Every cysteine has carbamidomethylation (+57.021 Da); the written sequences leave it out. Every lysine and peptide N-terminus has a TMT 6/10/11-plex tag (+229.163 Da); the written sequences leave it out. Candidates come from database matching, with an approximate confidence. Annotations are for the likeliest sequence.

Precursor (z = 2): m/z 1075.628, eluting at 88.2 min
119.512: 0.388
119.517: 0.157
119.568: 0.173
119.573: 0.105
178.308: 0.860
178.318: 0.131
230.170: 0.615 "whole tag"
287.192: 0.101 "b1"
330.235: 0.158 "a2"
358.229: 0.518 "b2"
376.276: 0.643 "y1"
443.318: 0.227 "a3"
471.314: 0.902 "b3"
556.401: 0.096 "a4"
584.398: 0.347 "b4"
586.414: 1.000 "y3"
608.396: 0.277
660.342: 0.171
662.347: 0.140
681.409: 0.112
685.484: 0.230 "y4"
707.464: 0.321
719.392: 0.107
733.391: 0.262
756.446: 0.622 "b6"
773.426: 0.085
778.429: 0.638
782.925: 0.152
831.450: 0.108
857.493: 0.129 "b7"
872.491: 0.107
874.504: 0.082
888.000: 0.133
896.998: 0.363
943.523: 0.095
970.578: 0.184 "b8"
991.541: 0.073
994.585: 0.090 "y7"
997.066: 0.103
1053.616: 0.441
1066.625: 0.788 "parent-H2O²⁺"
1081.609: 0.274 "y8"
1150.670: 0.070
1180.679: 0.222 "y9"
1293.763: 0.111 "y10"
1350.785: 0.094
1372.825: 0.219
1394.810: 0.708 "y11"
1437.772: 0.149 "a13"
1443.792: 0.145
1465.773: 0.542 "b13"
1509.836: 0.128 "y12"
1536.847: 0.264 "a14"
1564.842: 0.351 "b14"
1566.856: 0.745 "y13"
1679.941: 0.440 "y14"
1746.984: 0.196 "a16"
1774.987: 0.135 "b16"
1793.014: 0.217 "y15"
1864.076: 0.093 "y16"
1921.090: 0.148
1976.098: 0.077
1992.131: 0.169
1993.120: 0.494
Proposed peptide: GAIIGDTIVSGTEVPIK plus a sodium ion in place of a proton (+21.982 Da), site not determined - probable, 90%
Neutral mass: 2149.241 Da

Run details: organism=Arabidopsis thaliana. Sample conditions: strain: Col-4; material: seedlings; genotype: wild type; medium: half-strength Murashige and Skoog, 1% sucrose, agar; fraction: 5. Protease: trypsin. Acquisition: HCD on Orbitrap Fusion Lumos.